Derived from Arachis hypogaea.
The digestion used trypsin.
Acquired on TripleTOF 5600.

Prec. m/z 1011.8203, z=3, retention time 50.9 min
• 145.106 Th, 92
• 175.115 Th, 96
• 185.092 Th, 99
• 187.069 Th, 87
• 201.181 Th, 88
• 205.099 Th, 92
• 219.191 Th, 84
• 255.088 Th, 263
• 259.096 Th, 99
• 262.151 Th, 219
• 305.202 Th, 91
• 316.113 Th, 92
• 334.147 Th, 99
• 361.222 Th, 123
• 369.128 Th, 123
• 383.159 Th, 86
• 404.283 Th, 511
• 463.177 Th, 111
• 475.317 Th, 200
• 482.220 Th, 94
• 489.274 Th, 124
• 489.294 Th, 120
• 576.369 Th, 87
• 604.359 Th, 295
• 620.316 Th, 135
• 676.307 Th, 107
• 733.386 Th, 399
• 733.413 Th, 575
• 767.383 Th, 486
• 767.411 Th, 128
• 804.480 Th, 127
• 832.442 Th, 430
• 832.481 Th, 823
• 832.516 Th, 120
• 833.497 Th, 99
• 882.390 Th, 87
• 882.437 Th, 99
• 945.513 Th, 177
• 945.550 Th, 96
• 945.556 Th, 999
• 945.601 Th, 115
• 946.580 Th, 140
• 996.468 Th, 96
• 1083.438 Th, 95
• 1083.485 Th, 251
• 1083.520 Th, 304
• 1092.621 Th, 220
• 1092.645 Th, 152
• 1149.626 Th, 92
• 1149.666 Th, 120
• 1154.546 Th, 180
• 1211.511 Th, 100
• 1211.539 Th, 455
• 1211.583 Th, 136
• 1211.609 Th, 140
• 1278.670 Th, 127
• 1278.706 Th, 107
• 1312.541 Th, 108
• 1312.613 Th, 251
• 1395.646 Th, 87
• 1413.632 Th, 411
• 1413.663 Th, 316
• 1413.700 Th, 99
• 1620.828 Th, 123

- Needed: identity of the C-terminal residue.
  R (arginine).

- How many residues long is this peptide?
  25 residues long.

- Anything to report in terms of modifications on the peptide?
  Yes: an iTRAQ 8-plex tag on the N-terminus.

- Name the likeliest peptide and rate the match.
  [iTRAQ8plex]-VAEEVIFGEENVTTGASNDFMQVSR - 0.99

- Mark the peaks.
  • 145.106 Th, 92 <?>
• 175.115 Th, 96 <y1>
• 185.092 Th, 99 <?>
• 187.069 Th, 87 <internal GE>
• 201.181 Th, 88 <?>
• 205.099 Th, 92 <internal FG>
• 219.191 Th, 84 <?>
• 255.088 Th, 263 <?>
• 259.096 Th, 99 <internal EE>
• 262.151 Th, 219 <y2>
• 305.202 Th, 91 <?>
• 316.113 Th, 92 <internal GEE>
• 334.147 Th, 99 <?>
• 361.222 Th, 123 <y3>
• 369.128 Th, 123 <?>
• 383.159 Th, 86 <?>
• 404.283 Th, 511 <b1>
• 463.177 Th, 111 <internal FGEE>
• 475.317 Th, 200 <b2>
• 482.220 Th, 94 <?>
• 489.274 Th, 124 <y4>
• 489.294 Th, 120 <?>
• 576.369 Th, 87 <a3>
• 604.359 Th, 295 <b3>
• 620.316 Th, 135 <y5>
• 676.307 Th, 107 <?>
• 733.386 Th, 399 <?>
• 733.413 Th, 575 <b4>
• 767.383 Th, 486 <y6>
• 767.411 Th, 128 <?>
• 804.480 Th, 127 <a5>
• 832.442 Th, 430 <?>
• 832.481 Th, 823 <b5>
• 832.516 Th, 120 <?>
• 833.497 Th, 99 <b5+i>
• 882.390 Th, 87 <?>
• 882.437 Th, 99 <y7>
• 945.513 Th, 177 <?>
• 945.550 Th, 96 <?>
• 945.556 Th, 999 <b6>
• 945.601 Th, 115 <?>
• 946.580 Th, 140 <?>
• 996.468 Th, 96 <y8>
• 1083.438 Th, 95 <?>
• 1083.485 Th, 251 <y9>
• 1083.520 Th, 304 <?>
• 1092.621 Th, 220 <b7>
• 1092.645 Th, 152 <?>
• 1149.626 Th, 92 <b8>
• 1149.666 Th, 120 <?>
• 1154.546 Th, 180 <y10>
• 1211.511 Th, 100 <?>
• 1211.539 Th, 455 <y11>
• 1211.583 Th, 136 <?>
• 1211.609 Th, 140 <?>
• 1278.670 Th, 127 <?>
• 1278.706 Th, 107 <b9>
• 1312.541 Th, 108 <?>
• 1312.613 Th, 251 <y12>
• 1395.646 Th, 87 <y13-18>
• 1413.632 Th, 411 <y13>
• 1413.663 Th, 316 <?>
• 1413.700 Th, 99 <?>
• 1620.828 Th, 123 <b12>

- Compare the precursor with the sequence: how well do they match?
  m/z (calc) = 1011.8307; error = -10.3 ppm.

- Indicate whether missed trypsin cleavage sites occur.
  No site was missed.

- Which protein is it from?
  Uncharacterized protein (Ahy_B06g079784, A0A444YG83), residues 1914 to 1938 (not unique: other genes encoding it, 1).